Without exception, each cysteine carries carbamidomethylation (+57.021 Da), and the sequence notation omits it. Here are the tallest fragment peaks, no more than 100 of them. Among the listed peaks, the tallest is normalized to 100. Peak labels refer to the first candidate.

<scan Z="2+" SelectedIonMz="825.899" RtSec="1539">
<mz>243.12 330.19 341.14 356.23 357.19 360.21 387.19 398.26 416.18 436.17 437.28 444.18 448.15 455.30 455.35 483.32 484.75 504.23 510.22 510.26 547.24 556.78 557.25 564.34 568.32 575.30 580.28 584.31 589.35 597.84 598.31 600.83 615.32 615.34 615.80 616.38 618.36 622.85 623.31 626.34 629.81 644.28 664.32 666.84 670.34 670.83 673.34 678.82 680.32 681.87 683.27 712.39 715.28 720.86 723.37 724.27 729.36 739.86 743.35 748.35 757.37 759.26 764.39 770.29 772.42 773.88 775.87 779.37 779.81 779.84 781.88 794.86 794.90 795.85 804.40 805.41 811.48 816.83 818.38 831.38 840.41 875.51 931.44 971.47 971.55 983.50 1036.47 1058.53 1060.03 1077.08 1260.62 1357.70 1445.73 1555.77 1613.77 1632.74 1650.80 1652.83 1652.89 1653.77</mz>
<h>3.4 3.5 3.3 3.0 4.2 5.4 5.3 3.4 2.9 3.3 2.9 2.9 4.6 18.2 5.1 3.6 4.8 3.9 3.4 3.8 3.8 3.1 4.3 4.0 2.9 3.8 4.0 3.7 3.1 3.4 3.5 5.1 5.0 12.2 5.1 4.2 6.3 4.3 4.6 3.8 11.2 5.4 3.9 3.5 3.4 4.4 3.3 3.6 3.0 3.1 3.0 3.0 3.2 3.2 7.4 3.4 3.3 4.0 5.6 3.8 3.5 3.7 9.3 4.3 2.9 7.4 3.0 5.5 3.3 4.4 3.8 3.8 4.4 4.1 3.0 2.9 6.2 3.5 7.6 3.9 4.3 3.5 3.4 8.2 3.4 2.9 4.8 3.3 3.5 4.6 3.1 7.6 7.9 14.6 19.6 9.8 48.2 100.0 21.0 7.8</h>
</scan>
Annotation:
m/z 1650.80: p
m/z 455.30: b4
m/z 629.81: b11 2+
m/z 764.39: b14-H2O 2+
m/z 971.47: b8
m/z 1357.70: b12
m/z 615.32: b5
m/z 1036.47: y10
m/z 670.83: b12-NH3 2+
m/z 504.23: y5-H2O
m/z 598.31: b5-NH3
m/z 670.34: b12-H2O 2+
m/z 1058.53: b9
m/z 356.23: b3
m/z 680.32: y7
m/z 712.39: b6
m/z 437.28: b4-H2O
Possible sequences: {"INKVCPVCSAEVSTS": 0.85}
Modified residues: only the fixed ones
Theoretical neutral mass: 1649.7753 Da
Explained intensity: 22%
Cleavages seen: 8 of 14
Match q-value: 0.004
Order taken from the database: I1-K3, V7-C8, A10-E11, S13-S15

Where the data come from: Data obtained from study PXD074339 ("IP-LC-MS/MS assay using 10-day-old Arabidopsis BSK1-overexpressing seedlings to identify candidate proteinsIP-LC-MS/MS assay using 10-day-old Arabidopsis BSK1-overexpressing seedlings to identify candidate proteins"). Source species: Arabidopsis thaliana. The peptides result from digestion with trypsin. Fragment spectra were generated by CID and measured on timsTOF Pro.